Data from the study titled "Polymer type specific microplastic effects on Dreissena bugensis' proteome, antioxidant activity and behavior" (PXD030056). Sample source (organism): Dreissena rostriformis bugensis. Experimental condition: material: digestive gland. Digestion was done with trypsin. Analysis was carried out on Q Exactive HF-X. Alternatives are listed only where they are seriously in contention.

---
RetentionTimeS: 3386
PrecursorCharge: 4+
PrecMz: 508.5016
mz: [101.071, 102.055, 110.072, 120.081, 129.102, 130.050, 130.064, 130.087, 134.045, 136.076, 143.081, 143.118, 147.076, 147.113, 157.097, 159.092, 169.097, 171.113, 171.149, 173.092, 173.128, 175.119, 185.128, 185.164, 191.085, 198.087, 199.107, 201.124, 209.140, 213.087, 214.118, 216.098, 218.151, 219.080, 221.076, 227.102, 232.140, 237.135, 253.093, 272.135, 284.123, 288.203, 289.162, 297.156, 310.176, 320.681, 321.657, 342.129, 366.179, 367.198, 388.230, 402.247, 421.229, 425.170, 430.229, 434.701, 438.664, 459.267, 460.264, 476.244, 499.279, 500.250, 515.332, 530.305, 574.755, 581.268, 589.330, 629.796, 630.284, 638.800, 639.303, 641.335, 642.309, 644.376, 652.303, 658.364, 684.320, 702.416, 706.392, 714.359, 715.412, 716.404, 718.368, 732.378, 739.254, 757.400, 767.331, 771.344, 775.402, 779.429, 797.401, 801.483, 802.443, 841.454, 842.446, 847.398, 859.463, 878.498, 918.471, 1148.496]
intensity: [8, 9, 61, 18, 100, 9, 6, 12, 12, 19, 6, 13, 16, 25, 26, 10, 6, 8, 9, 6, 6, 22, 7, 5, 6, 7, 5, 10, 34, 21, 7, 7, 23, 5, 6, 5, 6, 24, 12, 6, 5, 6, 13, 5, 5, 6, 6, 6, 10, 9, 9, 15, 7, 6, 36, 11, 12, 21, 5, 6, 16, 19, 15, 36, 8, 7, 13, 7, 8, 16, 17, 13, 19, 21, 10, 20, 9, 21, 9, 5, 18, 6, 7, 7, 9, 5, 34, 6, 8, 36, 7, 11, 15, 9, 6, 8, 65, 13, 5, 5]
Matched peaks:
147.113,y1+ +K
218.151,y2+ +A
430.229,y4+ +PD
642.309,y6+ +PD
321.657,y6++
638.800,b10++
129.102,y1-H2O+
130.087,y1-NH3+
201.124,y2-NH3+
169.097,b3-H2O++
227.102,b4-NH3++
767.331,b6-H2O+
629.796,b10-H2O++
630.284,b10-NH3++
284.123,int PDA
342.129,int PED
425.170,int PDPD
102.055,imm(E)
110.072,imm(H)
159.092,imm(W)
639.303,b10++ 13C
Candidate sequences:
1) KPEDWEKPEHIPDPDAK (0.90)
Modified residues: none
Molecular formula: C91H135N23O30
Matched intensity: 31%
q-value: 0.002
Observed mass: 2029.977 Da